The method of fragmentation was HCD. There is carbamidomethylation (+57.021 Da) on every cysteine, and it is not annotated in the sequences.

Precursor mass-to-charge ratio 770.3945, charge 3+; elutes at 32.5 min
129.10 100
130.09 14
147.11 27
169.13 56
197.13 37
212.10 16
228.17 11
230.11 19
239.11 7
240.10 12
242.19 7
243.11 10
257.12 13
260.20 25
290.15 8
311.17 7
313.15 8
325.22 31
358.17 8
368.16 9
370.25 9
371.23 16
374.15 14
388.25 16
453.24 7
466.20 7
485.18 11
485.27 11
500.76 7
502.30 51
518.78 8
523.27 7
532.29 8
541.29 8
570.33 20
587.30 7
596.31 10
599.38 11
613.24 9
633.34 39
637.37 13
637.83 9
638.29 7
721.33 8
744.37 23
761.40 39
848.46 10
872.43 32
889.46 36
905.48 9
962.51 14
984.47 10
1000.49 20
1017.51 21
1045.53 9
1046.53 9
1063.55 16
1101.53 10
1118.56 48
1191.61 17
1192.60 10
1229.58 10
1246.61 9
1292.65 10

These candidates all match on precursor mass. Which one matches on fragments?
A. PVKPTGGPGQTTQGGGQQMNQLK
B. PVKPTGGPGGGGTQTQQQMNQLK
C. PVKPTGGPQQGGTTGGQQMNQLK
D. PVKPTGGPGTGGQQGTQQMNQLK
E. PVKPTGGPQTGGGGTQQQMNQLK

B. The counts of b and y ions that match are 10 for A, 21 for B, 10 for C, 10 for D and 15 for E.

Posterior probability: 99%
Ions assigned:
ion	m/z
y1-H2O	129.10
y1-NH3	130.09
y1	147.11
a2	169.13
b2	197.13
internal-GGP	212.10
internal-VK	228.17
internal-TQ	230.11
y2-H2O	242.19
internal-NQ	243.11
internal-QQ	257.12
y2	260.20
internal-PTGG	313.15
b3	325.22
internal-QTQ	358.17
y3-H2O	370.25
y3-NH3	371.23
internal-QMN	374.15
y3	388.25
b11++	453.24
y4-NH3	485.27
y4	502.30
b13-H2O++	523.27
b14-H2O++	587.30
b14++	596.31
y5	633.34
b7	637.37
b15-H2O++	637.83
y6-NH3	744.37
y6	761.40
b10	848.46
y7-NH3	872.43
y7	889.46
b11	905.48
b12	962.51
y20-NH3++	984.47
y8-NH3	1000.49
y8	1017.51
b13-H2O	1045.53
b13-NH3	1046.53
b13	1063.55
y9-NH3	1101.53
y9	1118.56
b14	1191.61
y10	1246.61
b15	1292.65